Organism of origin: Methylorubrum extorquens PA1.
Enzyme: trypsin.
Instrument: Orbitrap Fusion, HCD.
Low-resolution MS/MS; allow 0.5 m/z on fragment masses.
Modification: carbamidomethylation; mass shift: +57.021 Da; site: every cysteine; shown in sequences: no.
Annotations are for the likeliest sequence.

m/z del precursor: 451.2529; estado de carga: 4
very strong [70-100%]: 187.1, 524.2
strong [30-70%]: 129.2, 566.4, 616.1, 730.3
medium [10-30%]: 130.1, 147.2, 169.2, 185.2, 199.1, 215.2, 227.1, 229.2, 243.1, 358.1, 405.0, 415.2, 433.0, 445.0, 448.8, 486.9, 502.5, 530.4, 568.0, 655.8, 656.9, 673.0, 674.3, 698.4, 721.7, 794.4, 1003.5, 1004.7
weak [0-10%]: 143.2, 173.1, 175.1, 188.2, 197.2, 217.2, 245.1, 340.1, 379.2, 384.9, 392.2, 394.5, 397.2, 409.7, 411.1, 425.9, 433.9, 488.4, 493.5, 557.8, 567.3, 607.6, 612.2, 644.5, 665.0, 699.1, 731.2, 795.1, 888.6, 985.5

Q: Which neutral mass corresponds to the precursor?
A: Using (m/z − 1.00728) × 4, the mass is 1800.982 Da.

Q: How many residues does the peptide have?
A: Length: 15 residues.

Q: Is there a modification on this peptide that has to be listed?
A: No reportable modification.

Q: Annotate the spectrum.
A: 147.2 (y1), 488.4 (y4), 644.5 (y5), 888.6 (y7), 445.0 (y7 2+), 1003.5 (y8), 502.5 (y8 2+), 566.4 (y9 2+), 616.1 (y10 2+), 411.1 (y10 3+), 730.3 (y12 2+), 794.4 (y13 2+), 568.0 (y14 3+), 215.2 (b2), 129.2 (y1-H2O), 985.5 (y8-H2O), 493.5 (y8-H2O 2+), 524.2 (y13-H2O 3+), 197.2 (b2-H2O), 187.1 (a2), 448.8 (y11 3+ or b8-H2O 2+), 1004.7 (y8 M+1)

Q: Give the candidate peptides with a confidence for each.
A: TLEDLVKDMLRPMLK
Confidence: 99%
Runners-up: none close

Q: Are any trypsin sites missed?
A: The count is 1, after K7.